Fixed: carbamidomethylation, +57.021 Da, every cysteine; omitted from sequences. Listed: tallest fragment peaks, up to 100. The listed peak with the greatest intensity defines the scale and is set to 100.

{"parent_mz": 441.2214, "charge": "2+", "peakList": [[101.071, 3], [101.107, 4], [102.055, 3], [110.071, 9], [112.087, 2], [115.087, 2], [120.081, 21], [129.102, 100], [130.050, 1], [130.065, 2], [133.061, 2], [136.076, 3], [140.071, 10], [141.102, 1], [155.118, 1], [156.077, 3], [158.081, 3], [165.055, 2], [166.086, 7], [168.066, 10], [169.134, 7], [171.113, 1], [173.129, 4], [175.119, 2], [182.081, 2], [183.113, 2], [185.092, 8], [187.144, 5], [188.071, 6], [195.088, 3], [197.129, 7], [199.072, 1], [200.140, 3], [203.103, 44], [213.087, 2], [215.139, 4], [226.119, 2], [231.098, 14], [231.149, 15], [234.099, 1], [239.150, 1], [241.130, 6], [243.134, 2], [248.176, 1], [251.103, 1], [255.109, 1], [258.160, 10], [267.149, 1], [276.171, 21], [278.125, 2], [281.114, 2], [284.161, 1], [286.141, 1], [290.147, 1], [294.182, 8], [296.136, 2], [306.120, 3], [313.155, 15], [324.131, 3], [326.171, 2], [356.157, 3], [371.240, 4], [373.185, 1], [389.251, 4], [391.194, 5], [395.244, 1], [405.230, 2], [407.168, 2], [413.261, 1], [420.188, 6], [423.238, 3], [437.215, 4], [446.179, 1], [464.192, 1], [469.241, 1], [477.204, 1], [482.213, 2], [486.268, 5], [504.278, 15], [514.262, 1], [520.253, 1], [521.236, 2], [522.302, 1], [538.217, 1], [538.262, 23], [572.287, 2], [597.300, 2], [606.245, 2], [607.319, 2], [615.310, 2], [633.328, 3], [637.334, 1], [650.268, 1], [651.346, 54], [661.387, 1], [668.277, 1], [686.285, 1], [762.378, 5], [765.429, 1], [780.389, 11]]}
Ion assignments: y1 (166.086); y2 (281.114); y3 (437.215); y4 (538.262); y5 (651.346); y6 (780.389); b2 (231.098); y3-NH3 (420.188); y4-H2O (520.253); y4-NH3 (521.236); y6-H2O (762.378); b2-H2O (213.087); a2 (203.103); int. LTR (371.240); int. TRD (373.185); int. LTRD (486.268); immonium E (102.055); immonium R-NH3 (112.087); immonium F (120.081)
ID: TELTRDF (prob. 99%)
Modified residues: none
Chemical formula: C38H60N10O14
Theoretical neutral mass: 880.4290 Da
Matched intensity: 35%
Bond coverage: 6 of 6
Organism: Caenorhabditis elegans
Observed mass: 880.428 Da
Order not fixed by the main ion series: none

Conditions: The specimen is from Caenorhabditis elegans. Protein digestion was performed with chymotrypsin.